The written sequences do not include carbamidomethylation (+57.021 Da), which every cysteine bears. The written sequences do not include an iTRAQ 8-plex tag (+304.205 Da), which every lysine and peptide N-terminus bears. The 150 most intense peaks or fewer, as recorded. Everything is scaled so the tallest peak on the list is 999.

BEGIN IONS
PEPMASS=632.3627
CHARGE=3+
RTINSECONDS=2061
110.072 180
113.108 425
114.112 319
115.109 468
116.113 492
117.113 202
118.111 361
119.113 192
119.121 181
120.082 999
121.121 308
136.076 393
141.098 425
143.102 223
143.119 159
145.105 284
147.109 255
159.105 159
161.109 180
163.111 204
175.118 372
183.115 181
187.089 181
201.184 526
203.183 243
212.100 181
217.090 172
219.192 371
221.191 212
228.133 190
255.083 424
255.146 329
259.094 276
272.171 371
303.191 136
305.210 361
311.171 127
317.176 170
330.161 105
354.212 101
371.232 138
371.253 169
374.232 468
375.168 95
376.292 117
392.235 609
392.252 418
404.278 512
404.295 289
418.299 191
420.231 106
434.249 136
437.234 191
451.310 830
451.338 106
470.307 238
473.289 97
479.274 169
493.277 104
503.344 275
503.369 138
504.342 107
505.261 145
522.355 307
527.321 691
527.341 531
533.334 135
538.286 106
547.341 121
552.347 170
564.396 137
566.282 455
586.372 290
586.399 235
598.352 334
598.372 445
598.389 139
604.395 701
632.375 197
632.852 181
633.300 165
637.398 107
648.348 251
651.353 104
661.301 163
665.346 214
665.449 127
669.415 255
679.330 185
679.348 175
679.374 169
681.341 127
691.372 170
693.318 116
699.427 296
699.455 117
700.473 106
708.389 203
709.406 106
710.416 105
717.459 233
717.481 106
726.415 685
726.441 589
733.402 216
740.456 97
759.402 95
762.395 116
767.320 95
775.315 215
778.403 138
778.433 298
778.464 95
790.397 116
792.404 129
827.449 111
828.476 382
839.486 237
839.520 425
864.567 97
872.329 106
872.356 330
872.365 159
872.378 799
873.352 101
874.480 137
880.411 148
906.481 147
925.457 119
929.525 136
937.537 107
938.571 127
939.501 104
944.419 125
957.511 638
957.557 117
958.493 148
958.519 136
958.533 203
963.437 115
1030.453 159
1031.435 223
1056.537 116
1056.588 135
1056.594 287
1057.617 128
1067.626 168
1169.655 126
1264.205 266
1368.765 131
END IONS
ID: SPPIEEVIQAGVVPR (near certain)
Modifications: only the fixed ones
Molecular formula: C78[13C]7H143N22[15N]O25
Monoisotopic mass: 1894.0831 Da
Precursor mass error: -8.9 ppm
Share of listed intensity explained: 30%
Bond coverage: 12 of 14
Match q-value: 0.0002
Observed mass: 1894.066 Da
Residues the ladder does not order: P2-I4
Matched peaks: 113.108 is reporter; 114.112 is reporter; 115.109 is reporter; 116.113 is reporter; 117.113 is reporter; 118.111 is reporter; 119.113 is reporter; 119.121 is reporter; 121.121 is reporter; 175.118 is y1; 228.133 is AGV internal; 255.146 is y2-NH3; 272.171 is y2; 305.210 is tag ion; 354.212 is y3-NH3; 371.232 is y3; 392.252 is b1; 470.307 is y4; 527.321 is y5; 566.282 is PPIEE internal; 598.372 is y6; 665.346 is PPIEEV internal; 699.427 is b4; 709.406 is y7-NH3; 726.415 is y7; 828.476 is b5; 839.520 is y8; 929.525 is a6; 938.571 is y9; 939.501 is b6-H2O; 957.511 is b6; 958.519 is b6 iso1; 1056.588 is b7; 1067.626 is y10; 1169.655 is b8; 1368.765 is b10

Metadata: This sample is of Arachis hypogaea origin. The digest was prepared with trypsin. The measurements were made on TripleTOF 5600.